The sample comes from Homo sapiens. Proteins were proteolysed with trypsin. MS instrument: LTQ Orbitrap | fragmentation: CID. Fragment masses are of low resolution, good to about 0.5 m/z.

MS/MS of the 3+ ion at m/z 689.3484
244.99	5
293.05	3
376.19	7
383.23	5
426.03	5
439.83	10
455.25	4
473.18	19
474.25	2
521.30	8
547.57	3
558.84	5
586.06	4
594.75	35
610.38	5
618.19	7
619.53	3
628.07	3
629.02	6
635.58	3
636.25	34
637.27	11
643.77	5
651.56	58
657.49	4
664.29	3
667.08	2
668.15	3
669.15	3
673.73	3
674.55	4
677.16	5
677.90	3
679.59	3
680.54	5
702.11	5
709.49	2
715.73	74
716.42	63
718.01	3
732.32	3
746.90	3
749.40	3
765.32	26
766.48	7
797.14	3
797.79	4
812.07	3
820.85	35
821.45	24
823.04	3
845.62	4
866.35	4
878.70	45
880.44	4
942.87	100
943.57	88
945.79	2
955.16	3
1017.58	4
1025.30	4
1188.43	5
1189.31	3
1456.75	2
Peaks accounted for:
426.03 → y3
636.25 → y5
765.32 → y6
383.23 → b1
594.75 → b8²⁺
651.56 → b9²⁺
715.73 → b10²⁺
820.85 → b12²⁺
878.70 → b13²⁺
942.87 → b14²⁺
293.05 → y2-H2O
521.30 → y4-H2O
618.19 → y5-H2O
664.29 → b4-H2O
439.83 → y7²⁺ or b2
637.27 → y5+i
766.48 → y6+i
Top candidate: [TMT6plex]-H[Oxidation]GLEVIYMIEPIDEY
Probability correct: 65%
Also possible: [TMT6plex]-HGLEVIYM[Oxidation]IEPIDEY (prob. 35%)
Protein: Heat shock protein HSP 90-alpha (HSP90AA1, P07900)
Taxon: Homo sapiens